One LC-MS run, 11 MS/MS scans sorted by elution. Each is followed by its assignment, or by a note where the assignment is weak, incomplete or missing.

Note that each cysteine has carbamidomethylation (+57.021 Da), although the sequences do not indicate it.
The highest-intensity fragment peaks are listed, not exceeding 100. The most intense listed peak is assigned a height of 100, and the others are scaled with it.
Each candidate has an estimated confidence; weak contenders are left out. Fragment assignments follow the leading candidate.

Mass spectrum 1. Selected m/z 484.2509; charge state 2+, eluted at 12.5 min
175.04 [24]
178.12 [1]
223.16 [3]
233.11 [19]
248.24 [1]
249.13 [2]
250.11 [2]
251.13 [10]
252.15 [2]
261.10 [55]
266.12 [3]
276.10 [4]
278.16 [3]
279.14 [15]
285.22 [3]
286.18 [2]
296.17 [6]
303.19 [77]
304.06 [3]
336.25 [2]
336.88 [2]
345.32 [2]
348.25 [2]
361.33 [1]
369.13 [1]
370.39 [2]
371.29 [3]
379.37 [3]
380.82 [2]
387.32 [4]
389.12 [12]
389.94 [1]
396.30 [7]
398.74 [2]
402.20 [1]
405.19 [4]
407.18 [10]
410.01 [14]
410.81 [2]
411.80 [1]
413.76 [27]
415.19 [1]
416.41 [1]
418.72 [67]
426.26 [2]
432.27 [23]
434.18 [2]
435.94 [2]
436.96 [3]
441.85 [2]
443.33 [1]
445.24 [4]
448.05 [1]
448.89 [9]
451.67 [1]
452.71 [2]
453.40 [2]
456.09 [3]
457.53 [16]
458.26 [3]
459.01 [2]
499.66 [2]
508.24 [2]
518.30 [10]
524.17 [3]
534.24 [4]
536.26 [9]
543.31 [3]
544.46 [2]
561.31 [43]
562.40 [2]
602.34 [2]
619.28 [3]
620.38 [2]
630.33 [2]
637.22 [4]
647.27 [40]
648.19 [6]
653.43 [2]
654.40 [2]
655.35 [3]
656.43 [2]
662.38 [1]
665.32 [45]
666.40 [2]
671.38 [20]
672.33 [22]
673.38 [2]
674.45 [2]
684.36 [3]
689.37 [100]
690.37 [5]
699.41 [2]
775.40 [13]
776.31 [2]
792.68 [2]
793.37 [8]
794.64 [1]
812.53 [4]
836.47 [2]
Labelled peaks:
y1 175.04
y2 303.19
y3 432.27
y4 561.31
y5 689.37
y6++ 413.76
b2 279.14
b3 407.18
b4 536.26
b5 665.32
b6 793.37
y2-H2O 285.22
y4-H2O 543.31
y5-H2O 671.38
y5-NH3 672.33
b2-H2O 261.10
b3-H2O 389.12
b4-H2O 518.30
b5-H2O 647.27
b6-H2O 775.40
a2 251.13
b3-H2O isotope 389.94
y4 isotope 562.40
b5 isotope 666.40
y5-NH3 isotope 673.38
y5 isotope 690.37
Likeliest peptide: [+27.9949]-IHQEEKR - 90%
Modifications: formylation on the N-terminus
Precursor error: -1.1 ppm
Residues the ladder does not order: none

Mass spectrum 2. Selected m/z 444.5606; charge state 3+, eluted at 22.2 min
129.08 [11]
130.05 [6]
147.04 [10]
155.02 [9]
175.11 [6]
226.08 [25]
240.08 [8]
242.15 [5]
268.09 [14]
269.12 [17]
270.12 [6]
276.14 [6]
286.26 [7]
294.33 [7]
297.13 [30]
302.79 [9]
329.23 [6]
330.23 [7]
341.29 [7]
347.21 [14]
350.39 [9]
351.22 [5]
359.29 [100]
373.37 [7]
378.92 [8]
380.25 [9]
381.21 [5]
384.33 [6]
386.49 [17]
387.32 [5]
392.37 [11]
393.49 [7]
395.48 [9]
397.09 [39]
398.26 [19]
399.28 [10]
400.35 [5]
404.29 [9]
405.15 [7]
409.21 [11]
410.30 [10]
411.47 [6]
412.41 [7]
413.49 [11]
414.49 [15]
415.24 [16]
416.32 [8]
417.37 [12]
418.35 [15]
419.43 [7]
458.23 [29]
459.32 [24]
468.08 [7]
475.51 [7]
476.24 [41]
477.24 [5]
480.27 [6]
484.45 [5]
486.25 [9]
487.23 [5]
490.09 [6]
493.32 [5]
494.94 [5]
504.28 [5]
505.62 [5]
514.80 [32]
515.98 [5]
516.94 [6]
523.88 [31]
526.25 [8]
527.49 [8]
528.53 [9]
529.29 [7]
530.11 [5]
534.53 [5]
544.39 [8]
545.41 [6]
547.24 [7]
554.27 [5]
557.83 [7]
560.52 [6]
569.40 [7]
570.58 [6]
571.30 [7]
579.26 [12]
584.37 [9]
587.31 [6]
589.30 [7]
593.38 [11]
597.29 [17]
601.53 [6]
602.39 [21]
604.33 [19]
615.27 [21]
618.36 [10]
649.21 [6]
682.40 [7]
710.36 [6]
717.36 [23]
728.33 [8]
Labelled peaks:
y1 147.04
y2 276.14
y3 347.21
y4 476.24
y5 604.33
y5++ 302.79
y6 717.36
y6++ 359.29
y9++ 523.88
b3 415.24
b4 486.25
b5 615.27
b6 728.33
b10++ 593.38
y1-H2O 129.08
y9-H2O++ 514.80
b2-H2O 268.09
b2-NH3 269.12
b3-H2O 397.09
b5-H2O 597.29
y4-H2O or a4 458.23
y4 isotope 477.24
Likeliest peptide: [+27.9949]-EKEAELKEAEK - 90%
Modifications: formylation on the N-terminus
Precursor error: -1.2 ppm
Residues the ladder does not order: E1-K2

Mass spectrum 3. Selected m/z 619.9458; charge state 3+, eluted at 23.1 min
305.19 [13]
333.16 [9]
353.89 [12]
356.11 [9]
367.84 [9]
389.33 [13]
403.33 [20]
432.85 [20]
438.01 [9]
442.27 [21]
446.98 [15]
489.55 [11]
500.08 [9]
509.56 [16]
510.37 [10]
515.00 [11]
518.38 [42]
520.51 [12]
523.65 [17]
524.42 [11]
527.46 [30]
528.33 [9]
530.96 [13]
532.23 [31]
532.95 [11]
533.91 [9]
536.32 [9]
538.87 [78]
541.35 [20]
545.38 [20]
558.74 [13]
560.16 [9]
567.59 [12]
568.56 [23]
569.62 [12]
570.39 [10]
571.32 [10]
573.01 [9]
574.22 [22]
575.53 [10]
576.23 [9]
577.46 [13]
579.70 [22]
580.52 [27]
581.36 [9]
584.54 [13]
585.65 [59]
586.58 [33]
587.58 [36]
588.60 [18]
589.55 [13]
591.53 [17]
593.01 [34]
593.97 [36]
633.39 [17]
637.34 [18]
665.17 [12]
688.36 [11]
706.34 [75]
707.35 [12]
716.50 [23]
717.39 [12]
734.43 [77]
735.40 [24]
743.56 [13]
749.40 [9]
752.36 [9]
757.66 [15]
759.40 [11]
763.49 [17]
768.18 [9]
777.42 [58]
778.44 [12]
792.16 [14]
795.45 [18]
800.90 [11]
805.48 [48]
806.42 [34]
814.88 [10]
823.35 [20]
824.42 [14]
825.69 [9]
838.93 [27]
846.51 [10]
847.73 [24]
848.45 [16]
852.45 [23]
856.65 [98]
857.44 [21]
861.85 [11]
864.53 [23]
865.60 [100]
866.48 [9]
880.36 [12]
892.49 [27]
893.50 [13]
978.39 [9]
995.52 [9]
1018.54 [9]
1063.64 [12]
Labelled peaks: -
Likeliest peptide: unassigned

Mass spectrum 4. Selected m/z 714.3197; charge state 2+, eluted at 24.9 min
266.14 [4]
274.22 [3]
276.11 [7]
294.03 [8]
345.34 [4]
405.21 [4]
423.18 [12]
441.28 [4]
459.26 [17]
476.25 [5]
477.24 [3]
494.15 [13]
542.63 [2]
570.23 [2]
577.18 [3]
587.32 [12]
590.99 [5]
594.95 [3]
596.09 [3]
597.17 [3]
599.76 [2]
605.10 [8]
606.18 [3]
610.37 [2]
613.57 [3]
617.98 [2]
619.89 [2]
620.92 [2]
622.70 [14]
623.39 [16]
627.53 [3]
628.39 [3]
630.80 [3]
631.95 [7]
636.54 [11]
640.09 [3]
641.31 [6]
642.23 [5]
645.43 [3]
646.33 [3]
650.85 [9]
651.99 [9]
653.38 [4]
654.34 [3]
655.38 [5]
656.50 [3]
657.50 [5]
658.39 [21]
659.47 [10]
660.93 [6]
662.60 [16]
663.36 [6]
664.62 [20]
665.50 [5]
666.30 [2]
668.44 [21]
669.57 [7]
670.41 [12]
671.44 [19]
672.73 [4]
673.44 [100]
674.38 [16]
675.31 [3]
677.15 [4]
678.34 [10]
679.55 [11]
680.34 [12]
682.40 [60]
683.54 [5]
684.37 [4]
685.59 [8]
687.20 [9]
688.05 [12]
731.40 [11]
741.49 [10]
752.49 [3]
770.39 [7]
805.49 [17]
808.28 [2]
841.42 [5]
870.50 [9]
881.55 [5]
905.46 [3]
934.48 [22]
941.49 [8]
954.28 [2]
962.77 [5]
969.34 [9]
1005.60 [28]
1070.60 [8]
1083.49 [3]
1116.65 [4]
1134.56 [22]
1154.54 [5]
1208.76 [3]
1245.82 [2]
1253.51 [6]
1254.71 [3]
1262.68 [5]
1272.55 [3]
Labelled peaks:
y2 274.22
y3 345.34
y4 459.26
y5 587.32
y6 658.39
y7 805.49
y8 934.48
y9 1005.60
y10 1134.56
y11 1262.68
b3 423.18
b4 494.15
b5 623.39
b6 770.39
b7 841.42
b8 969.34
b9 1083.49
b10 1154.54
b11 1253.51
y4-H2O 441.28
b2-H2O 276.11
b3-H2O 405.21
b4-H2O 476.25
a2 266.14
y6 isotope 659.47
Likeliest peptide: [+27.9949]-HQEAEM[+15.9949]AQNAVR - 85%
Modifications: formylation on the N-terminus and oxidation on M6
Precursor error: -0.8 ppm
Residues the ladder does not order: none

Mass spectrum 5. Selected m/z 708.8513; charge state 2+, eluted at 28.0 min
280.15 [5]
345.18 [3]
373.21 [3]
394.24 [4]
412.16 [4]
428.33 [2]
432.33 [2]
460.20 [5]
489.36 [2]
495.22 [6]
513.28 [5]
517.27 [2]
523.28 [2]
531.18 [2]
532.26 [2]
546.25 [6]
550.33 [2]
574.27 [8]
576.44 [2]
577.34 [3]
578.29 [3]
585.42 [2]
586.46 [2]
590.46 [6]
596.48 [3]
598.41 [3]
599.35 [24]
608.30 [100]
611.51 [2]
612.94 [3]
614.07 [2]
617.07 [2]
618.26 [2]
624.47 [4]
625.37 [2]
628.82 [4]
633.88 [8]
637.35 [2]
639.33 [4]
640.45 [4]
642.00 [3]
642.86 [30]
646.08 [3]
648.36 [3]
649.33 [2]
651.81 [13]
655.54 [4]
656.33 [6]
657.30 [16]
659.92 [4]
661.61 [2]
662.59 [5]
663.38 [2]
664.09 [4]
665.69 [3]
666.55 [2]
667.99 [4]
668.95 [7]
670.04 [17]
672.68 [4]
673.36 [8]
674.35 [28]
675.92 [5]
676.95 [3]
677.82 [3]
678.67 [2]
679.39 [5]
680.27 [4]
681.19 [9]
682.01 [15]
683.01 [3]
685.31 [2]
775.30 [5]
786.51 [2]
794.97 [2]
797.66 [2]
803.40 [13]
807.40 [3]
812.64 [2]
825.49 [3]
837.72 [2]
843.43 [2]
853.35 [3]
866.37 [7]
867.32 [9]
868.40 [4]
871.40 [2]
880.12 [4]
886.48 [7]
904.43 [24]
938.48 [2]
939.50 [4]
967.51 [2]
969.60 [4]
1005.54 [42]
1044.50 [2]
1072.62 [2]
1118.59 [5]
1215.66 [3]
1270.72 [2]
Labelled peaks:
y3 345.18
y4 432.33
y6 546.25
y7 674.35
y8 803.40
y9 904.43
y10 1005.54
y11 1118.59
y12 1215.66
y12++ 608.30
y13++ 651.81
b5 412.16
b6 513.28
b9 871.40
b14 1270.72
y7-H2O 656.33
y7-NH3 657.30
y9-H2O 886.48
y12-H2O++ 599.35
y13-H2O++ 642.86
b5-H2O 394.24
b6-H2O 495.22
b9-H2O 853.35
a9 843.43
Likeliest peptide: GGSPLTTT[+27.9949]QGGSPTK - 55% / GGSPLTT[+27.9949]TQGGSPTK - 35%

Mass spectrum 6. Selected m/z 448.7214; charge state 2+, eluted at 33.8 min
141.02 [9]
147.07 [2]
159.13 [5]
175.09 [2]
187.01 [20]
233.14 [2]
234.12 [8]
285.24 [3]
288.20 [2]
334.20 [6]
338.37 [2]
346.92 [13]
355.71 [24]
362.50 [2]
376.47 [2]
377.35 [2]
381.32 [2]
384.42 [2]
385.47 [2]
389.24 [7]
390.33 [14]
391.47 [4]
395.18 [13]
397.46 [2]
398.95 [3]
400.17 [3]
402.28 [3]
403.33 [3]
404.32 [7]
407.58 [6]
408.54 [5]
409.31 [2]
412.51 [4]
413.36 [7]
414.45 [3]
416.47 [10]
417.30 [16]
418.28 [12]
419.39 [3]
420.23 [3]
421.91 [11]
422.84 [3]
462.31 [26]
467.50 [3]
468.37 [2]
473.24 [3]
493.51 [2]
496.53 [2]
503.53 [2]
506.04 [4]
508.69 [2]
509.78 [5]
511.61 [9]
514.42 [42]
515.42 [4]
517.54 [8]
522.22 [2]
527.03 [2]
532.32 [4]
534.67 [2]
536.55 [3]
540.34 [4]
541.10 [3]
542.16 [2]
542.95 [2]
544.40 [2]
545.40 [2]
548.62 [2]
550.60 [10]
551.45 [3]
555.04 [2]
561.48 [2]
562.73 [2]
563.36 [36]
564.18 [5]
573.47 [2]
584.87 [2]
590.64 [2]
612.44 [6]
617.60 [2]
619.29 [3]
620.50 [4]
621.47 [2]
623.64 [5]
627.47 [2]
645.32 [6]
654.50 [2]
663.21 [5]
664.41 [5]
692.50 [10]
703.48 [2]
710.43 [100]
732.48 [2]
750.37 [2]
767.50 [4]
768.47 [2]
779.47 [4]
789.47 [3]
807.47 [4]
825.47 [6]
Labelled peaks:
y1 147.07
y2 234.12
y3 346.92
b3 288.20
b6 663.21
b6-H2O 645.32
Likeliest peptide: [+27.9949]-TASDFISK - 35% / ADYEIASK - 10%

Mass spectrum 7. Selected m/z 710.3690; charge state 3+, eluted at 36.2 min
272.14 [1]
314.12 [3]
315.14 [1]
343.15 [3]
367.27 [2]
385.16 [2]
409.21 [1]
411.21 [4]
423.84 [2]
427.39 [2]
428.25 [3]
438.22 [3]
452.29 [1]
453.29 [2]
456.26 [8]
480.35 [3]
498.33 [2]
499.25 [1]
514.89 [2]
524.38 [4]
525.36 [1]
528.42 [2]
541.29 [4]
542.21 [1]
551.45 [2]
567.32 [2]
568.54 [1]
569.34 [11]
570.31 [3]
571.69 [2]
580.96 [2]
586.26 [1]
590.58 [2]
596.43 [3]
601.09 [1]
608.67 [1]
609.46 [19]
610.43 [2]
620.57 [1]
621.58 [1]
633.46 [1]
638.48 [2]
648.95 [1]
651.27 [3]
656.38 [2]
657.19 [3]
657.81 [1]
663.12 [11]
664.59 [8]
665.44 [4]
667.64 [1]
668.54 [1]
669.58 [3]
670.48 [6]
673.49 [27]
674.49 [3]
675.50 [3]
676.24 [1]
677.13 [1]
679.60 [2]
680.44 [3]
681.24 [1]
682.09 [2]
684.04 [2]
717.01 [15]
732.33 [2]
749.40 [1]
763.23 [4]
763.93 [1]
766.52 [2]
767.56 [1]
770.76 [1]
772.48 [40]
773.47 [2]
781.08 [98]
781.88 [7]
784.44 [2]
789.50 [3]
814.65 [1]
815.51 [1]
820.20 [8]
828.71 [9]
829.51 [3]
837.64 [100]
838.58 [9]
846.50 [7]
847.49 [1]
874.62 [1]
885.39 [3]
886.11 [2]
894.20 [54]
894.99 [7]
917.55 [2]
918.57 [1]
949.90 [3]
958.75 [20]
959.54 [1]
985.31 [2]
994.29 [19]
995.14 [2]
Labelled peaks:
y7 789.50
y8 846.50
y9 917.55
y11++ 580.96
y12++ 609.46
y13++ 673.49
y14++ 717.01
y15++ 781.08
y16++ 837.64
y17++ 894.20
y18++ 958.75
y19++ 994.29
y19+++ 663.12
b4 343.15
b5 456.26
b6 569.34
b8 784.44
y13-H2O++ 664.59
b5-H2O 438.22
b6 isotope 570.31
y8 isotope 847.49
y9 isotope 918.57
Likeliest peptide: AAAELLQSQGS[+27.9949]QAGGSQTLKR - 85%
Modifications: formylation on S11
Precursor error: -1.0 ppm
Residues the ladder does not order: S11-Q12, G15-R21

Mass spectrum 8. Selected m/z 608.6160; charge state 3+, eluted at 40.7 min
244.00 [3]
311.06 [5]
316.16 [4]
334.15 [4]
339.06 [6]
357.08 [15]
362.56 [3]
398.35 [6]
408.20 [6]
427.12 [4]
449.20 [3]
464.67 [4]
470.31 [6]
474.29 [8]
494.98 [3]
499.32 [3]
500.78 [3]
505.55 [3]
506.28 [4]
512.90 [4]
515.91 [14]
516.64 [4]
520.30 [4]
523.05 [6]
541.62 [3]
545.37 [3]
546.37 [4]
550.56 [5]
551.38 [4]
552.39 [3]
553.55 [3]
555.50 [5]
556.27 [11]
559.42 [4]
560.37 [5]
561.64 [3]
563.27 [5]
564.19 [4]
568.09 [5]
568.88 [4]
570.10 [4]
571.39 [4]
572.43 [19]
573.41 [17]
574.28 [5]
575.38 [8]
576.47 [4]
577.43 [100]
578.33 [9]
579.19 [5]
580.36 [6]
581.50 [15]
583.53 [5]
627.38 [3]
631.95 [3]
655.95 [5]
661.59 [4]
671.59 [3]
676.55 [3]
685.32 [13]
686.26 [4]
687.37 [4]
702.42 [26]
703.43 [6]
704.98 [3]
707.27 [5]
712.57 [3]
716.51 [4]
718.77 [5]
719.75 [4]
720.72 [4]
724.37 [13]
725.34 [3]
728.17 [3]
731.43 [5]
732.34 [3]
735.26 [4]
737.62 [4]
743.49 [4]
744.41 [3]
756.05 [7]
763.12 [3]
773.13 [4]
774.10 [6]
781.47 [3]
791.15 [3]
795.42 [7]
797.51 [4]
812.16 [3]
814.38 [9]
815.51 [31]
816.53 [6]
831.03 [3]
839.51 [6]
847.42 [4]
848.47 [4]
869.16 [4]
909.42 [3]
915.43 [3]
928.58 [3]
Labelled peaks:
y4 577.43
y5 724.37
y6 795.42
y7 909.42
b4 556.27
b5 685.32
b6 814.38
b7 915.43
y4 isotope 578.33
b5 isotope 686.26
y5 isotope 725.34
Likeliest peptide: [+27.9949]-RELEEETNAFNCRK - 80%

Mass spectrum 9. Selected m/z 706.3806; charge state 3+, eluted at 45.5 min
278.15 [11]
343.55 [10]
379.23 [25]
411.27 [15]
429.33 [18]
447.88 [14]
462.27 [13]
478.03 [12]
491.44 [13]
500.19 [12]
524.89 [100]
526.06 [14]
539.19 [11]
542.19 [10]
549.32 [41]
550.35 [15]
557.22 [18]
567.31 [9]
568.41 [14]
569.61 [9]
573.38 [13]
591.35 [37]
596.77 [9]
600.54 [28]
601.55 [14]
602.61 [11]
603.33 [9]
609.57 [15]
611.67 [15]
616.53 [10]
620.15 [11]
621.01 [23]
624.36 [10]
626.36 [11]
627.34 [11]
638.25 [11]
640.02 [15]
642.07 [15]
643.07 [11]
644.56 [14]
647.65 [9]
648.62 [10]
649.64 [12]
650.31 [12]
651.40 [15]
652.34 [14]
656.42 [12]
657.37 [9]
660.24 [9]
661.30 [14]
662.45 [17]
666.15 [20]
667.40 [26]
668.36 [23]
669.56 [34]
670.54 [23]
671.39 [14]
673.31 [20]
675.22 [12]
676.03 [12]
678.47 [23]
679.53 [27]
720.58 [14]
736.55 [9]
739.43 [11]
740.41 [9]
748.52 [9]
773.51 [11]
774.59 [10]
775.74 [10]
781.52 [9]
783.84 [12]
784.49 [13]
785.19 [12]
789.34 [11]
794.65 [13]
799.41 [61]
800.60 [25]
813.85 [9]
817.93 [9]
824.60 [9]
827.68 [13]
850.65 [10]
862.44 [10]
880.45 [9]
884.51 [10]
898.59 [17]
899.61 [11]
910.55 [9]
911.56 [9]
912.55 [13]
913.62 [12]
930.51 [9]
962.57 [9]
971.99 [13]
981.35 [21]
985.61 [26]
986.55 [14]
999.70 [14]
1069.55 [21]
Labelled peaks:
y4 462.27
y5 549.32
y7 799.41
y8 898.59
y9 985.61
b6 568.41
b7 667.40
b10 912.55
b17++ 827.68
y7 isotope 800.60
y8 isotope 899.61
y9 isotope 986.55
Likeliest peptide: RPGASVVSSASMSVLHSSSLR picked at isotope +2 - 90%
Modifications: none
Residues the ladder does not order: R1-V6, S8-A10, S11-M12, L15-H16, S18-R21

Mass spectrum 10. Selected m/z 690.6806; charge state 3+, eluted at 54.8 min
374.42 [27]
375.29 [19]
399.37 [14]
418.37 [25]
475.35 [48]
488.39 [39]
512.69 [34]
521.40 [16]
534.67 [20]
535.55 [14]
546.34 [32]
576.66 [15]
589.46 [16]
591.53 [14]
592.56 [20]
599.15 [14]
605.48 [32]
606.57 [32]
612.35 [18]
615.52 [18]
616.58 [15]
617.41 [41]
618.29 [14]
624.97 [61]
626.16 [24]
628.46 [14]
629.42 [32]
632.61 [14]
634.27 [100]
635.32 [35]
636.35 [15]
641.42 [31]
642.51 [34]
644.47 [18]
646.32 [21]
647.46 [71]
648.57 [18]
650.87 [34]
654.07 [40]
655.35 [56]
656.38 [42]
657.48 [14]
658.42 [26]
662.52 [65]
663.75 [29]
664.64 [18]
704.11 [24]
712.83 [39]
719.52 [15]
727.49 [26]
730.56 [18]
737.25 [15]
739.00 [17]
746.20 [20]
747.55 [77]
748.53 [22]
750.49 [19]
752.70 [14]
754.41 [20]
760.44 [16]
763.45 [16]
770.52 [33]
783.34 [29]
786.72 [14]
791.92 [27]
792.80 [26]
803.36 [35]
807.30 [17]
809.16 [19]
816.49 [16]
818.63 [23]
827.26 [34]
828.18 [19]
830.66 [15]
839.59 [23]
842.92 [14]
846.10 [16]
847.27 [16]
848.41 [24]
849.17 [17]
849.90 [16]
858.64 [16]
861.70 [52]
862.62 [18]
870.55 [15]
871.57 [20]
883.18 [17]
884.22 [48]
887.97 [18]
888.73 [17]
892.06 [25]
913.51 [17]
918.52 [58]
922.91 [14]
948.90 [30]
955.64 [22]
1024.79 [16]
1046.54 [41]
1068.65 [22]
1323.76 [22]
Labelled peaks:
y3 375.29
y4 488.39
y5 617.41
y7 803.36
y8 918.52
y9 1046.54
y10++ 605.48
y11 1323.76
y11++ 662.52
b5 521.40
b7 747.55
b7++ 374.42
b8 861.70
b9++ 512.69
b13++ 727.49
b14++ 791.92
b15++ 848.41
b16++ 884.22
b17++ 948.90
y5 isotope 618.29
b7 isotope 748.53
b8 isotope 862.62
Likeliest peptide: HAVVNLINYQDDAELAT[+27.9949]R - 85%
Modifications: formylation on T17
Precursor error: +1.1 ppm
Residues the ladder does not order: H1-N5, D12-A13

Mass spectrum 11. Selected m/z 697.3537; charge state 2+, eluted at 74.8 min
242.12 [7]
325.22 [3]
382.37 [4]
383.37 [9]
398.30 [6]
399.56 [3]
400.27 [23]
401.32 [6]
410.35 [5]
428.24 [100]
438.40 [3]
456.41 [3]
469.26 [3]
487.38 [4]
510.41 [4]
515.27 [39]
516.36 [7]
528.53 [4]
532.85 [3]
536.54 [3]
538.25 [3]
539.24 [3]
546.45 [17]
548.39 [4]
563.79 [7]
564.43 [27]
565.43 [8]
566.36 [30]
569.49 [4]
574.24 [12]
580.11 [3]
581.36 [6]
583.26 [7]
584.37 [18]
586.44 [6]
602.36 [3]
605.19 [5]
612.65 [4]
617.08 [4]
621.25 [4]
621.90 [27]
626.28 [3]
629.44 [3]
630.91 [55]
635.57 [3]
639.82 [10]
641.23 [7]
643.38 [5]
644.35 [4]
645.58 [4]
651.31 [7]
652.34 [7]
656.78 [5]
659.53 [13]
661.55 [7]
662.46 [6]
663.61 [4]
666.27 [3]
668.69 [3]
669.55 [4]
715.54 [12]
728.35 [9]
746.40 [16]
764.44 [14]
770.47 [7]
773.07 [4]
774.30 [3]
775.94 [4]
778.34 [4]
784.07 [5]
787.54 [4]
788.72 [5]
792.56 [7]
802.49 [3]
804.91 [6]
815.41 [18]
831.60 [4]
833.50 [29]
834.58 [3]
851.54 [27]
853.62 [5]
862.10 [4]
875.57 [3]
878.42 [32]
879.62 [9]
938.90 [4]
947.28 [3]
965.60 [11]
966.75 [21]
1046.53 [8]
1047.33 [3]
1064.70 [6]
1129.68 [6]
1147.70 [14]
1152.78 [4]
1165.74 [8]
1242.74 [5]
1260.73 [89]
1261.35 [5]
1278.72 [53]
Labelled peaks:
y7 792.56
y9 966.75
y10 1152.78
b3 242.12
b4 428.24
b5 515.27
b6 602.36
b7 715.54
b8 878.42
b9 965.60
b10 1064.70
b11 1165.74
b12 1278.72
b4-H2O 410.35
b6-H2O 584.37
b10-H2O 1046.53
b11-H2O 1147.70
b12-H2O 1260.73
a4 400.27
a5 487.38
a6 574.24
b10-H2O isotope 1047.33
Likeliest peptide: [+27.9949]-VGGWSSIYSVTIP - 90%
Modifications: formylation on the N-terminus
Precursor error: +0.2 ppm
Residues the ladder does not order: V1-G3

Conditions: Source organism: Rattus norvegicus. The study characterises AMPA receptor complexes containing the auxiliary subunit GSG1L in rat brain. GSG1L-containing complexes were affinity purified from solubilized brain membranes of wild-type rats with three anti-GSG1L antibodies, with GSG1L knockout brain as negative control, and co-purified proteins were quantified by LC-MS/MS. Recorded for this sample: material: brain membranes; extract: affinity purified protein complexes, in-gel tryptic digest. The sample was digested using trypsin. Analysis was carried out on LTQ Orbitrap Elite. The fragment scans are low resolution (about ±0.5 m/z).